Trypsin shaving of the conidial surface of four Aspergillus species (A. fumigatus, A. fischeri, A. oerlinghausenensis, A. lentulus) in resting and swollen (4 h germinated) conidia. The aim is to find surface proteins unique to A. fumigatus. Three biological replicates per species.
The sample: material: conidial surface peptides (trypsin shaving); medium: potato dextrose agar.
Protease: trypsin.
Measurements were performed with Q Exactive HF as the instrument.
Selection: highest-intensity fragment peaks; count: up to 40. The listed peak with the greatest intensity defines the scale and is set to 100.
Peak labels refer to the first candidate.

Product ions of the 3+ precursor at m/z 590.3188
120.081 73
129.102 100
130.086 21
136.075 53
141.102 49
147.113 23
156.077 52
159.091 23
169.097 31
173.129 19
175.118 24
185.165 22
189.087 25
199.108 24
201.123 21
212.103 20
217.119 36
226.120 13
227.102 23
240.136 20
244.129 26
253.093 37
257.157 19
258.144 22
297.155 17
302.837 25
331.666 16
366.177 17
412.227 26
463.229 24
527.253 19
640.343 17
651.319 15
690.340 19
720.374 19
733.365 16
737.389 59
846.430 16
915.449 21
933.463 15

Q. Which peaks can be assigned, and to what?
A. 147.113 = y1+ | 412.227 = y3+ | 527.253 = y4+ | 640.343 = y5+ | 737.389 = y6+ | 169.097 = b2+ | 240.136 = b3+ | 733.365 = b7+ | 846.430 = b8+ | 933.463 = b9+ | 129.102 = y1-H2O+ | 130.086 = y1-NH3+ | 257.157 = y2-H2O+ | 258.144 = y2-NH3+ | 720.374 = y6-NH3+ | 141.102 = a2+ | 297.155 = internal PAQ | 366.177 = internal LHD | 463.229 = internal PLDH

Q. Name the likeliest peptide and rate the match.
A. APAQLHDISVPLDHQK - 99%